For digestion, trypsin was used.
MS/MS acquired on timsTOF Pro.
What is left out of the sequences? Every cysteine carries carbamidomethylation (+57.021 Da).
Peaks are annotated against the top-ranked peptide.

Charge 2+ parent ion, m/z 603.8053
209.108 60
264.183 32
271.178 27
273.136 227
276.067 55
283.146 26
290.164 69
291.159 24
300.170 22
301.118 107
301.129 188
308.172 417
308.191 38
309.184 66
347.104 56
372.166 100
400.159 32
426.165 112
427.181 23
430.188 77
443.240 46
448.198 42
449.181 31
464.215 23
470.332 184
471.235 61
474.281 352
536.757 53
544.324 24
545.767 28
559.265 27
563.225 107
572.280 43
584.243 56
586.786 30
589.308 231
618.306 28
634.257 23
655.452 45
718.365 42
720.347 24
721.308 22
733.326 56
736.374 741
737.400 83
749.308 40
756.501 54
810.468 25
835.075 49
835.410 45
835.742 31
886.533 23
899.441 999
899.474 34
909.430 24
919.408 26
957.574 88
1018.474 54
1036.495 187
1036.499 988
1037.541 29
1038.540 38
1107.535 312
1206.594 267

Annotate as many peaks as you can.
y3: 474.28
y4: 589.31
y5: 736.37
y6: 899.44
y7: 1036.50
y8: 1107.54
b3: 308.17
b4: 471.24
b5: 618.31
b6: 733.33
b7: 919.41
y2-NH3: 271.18
y4-NH3: 572.28
y5-H2O: 718.37
b3-H2O: 290.16
a4: 443.24
HY-CO internal: 273.14
WI internal: 300.17
HY internal: 301.13
AHY internal: 372.17
YFD internal: 426.17
HYF internal: 448.20
FDW internal: 449.18
HYFD internal: 563.23

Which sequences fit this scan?
VAHYFDWIR
Chance of being right: 0.99
Lower-ranked matches: none in contention

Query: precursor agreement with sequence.
Theoretical m/z 603.8064; mass error -1.8 ppm.

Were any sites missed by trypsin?
No missed sites.

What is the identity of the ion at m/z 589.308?
Ion: y4. m/z: 589.308. Corresponds to the last 4 residues (DWIR), charge 1+.